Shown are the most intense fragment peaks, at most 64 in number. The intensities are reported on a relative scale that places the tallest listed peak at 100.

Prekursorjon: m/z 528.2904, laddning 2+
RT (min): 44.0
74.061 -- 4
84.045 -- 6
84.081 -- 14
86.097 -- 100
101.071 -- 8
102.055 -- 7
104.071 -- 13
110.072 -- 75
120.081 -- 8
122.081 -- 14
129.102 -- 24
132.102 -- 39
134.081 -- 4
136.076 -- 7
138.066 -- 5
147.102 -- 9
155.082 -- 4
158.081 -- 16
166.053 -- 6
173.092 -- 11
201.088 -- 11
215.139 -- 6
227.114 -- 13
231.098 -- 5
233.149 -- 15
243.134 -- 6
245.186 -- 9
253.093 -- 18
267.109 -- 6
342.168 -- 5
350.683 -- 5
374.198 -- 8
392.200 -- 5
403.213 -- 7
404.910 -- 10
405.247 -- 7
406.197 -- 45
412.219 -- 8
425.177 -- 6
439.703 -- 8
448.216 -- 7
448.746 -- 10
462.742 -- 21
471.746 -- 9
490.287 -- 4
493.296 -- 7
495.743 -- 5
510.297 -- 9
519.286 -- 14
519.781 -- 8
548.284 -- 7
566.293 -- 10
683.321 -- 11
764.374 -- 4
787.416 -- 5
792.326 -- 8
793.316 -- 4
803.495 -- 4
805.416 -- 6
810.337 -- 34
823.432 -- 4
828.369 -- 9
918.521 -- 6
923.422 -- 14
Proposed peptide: HDLTVKETI - 0.99
Mods: none
Elemental formula: C46H78N12O16
Precursor error: +0.4 ppm
Bonds covered: 5 of 8
Taxon: Homo sapiens
Precursor neutral mass: 1054.566 Da
Stretches of unproven order: L3-V5, K6-E7
Peak annotations:
132.102 y1+
233.149 y2+
490.287 y4+
803.495 y7+
918.521 y8+
253.093 b2+
566.293 b5+
823.432 b7+
412.219 b7++
462.742 b8++
215.139 y2-H2O+
548.284 b5-H2O+
805.416 b7-H2O+
403.213 b7-H2O++
519.286 parent-H2O++
519.781 parent-NH3++
231.098 int ET
74.061 imm. T
84.045 imm. E-H2O
84.081 imm. K-NH3
86.097 imm. L/I
102.055 imm. E
110.072 imm. H

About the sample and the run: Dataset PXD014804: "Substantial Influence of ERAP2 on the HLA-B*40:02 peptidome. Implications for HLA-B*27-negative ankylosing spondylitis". The sample was taken from Homo sapiens. Conditions of this sample: strain: HMy2.C1R transfected with HLA-B*40:02; material: B lymphoblastoid cells; extract: HLA class I-bound peptides (W6/32 immunoaffinity, acid elution). Digestion: none; peptides measured without protease treatment. Spectra from Q Exactive, fragmentation method HCD.